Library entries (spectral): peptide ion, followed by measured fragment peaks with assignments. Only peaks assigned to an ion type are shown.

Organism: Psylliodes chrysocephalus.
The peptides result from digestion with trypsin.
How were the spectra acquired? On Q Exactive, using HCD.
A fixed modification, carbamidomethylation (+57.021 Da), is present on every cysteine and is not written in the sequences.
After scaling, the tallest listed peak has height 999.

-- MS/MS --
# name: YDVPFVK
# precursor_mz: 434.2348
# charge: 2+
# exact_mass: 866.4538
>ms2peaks
136.076: 999 Imm-Y
120.081: 615 Imm-F
70.066: 559 Imm-P
72.081: 408 Imm-V
147.113: 289 y1
279.098: 265 b2
490.303: 248 y4
251.101: 227 a2
129.102: 200 y1-H2O
130.087: 142 y1-NH3
245.128: 120 int PF
84.081: 114 Imm-K-NH3
197.129: 80 int VP
589.373: 78 y5
88.040: 74 Imm-D
246.182: 68 y2
704.395: 55 y6
217.135: 49 int PF-CO
Confidence: secure, 98%

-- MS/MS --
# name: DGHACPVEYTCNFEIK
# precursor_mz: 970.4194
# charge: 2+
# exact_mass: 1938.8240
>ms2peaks
310.114: 999 b3
541.182: 956 b5
1399.655: 941 y11
381.151: 779 b4
1559.685: 416 y12
513.187: 305 a5
1630.723: 239 y13
260.196: 228 y2
884.392: 179 y14++
1203.532: 161 y9
737.301: 157 b7
1074.488: 156 y8
866.346: 153 b8
961.413: 150 precursor-H2O++
353.156: 149 a4
911.431: 139 y7
292.104: 135 b3-H2O
147.113: 134 y1
810.381: 110 y6
1029.400: 106 b9
650.350: 96 y5
209.103: 92 int HA
776.300: 84 b13++
536.306: 81 y4
523.173: 70 b5-H2O
282.119: 69 a3
371.230: 65 y3-H2O
1130.447: 62 b10
912.897: 62 y15++
389.237: 61 y3
369.134: 55 int HAC
1382.621: 51 y11-NH3
1404.527: 49 b12
780.347: 45 y12++
1112.452: 42 b10-H2O
Confidence: secure, 99%

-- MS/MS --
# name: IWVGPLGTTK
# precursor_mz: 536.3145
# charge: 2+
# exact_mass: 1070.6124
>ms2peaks
86.097: 999 Imm-L/I
772.456: 820 y8
300.170: 726 b2
272.176: 579 a2
673.388: 564 y7
159.091: 218 Imm-W
616.367: 191 y6
183.149: 179 int PL-CO
203.102: 130 int TT
147.113: 127 y1
129.102: 123 y1-H2O
958.537: 110 y9
211.143: 106 int PL
406.230: 96 y4
258.161: 88 int WV-CO
84.081: 76 Imm-K-NH3
471.262: 64 y9-NH3++
130.086: 55 y1-NH3
286.156: 54 int WV
754.446: 52 y8-H2O
349.207: 47 y3
655.374: 44 y7-H2O
155.081: 43 int GP
Confidence: secure, 99%

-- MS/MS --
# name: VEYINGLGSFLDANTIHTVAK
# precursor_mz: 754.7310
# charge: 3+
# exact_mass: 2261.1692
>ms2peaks
229.118: 999 b2
201.123: 632 a2
392.181: 488 b3
249.160: 325 int YI-CO
1069.563: 316 y10
737.389: 291 y14++
879.462: 281 y17++
555.326: 242 y5
1182.648: 221 y11
1473.774: 221 y14
285.156: 201 int ING
822.442: 168 y16++
954.540: 159 y9
418.267: 146 y4
218.150: 130 y2
1329.717: 126 y12
883.501: 120 y8
870.954: 103 y17-NH3++
277.154: 102 int YI
936.008: 94 y18++
793.933: 85 y15++
172.072: 82 int NG
769.458: 74 y7
668.414: 74 y6
317.218: 69 y3
870.458: 67 y17-H2O++
665.363: 67 y12++
1416.740: 67 y13
391.198: 64 int YIN
448.217: 64 int YING
228.135: 64 int IN
708.871: 61 y13++
215.139: 60 int TI
265.118: 57 int EY-CO
233.165: 54 int FL-CO
261.158: 53 int FL
200.140: 52 y2-H2O
1009.030: 52 y19-NH3++
293.112: 50 int EY
Confidence: secure, 99%

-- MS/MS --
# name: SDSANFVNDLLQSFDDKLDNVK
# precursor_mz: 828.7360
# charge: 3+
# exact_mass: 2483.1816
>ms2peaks
931.982: 999 y16++
882.444: 852 y15++
203.066: 594 b2
360.224: 584 y3
272.088: 541 b3-H2O
1180.591: 527 y10
1005.513: 510 y17++
290.099: 450 b3
1062.535: 416 y18++
1308.642: 369 y11
1421.728: 338 y12
458.153: 313 b5-NH3
343.123: 295 b4-H2O
1291.627: 288 y11-NH3
175.072: 222 a2
711.366: 212 y12++
273.119: 200 int SAN
329.145: 198 int VND
1093.546: 187 y9
831.451: 181 y7
946.485: 176 y8
767.906: 174 y13++
333.153: 159 int ANF
Confidence: secure, 99%

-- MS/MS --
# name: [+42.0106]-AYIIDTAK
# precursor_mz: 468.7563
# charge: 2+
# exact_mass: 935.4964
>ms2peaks
86.097: 999 Imm-L/I
136.076: 892 Imm-Y
547.309: 346 y5
129.102: 228 y1-H2O
249.159: 211 int YI-CO
147.112: 164 y1
201.123: 160 y2-NH3
660.393: 152 y6
277.118: 151 b2
84.081: 134 Imm-K-NH3
434.225: 100 y4
130.086: 96 y1-NH3
319.198: 94 y3
277.154: 61 int YI
74.061: 31 Imm-T
114.055: 29 b1
88.040: 25 Imm-D
229.118: 22 int ID
86.061: 20 a1
Confidence: secure, 99%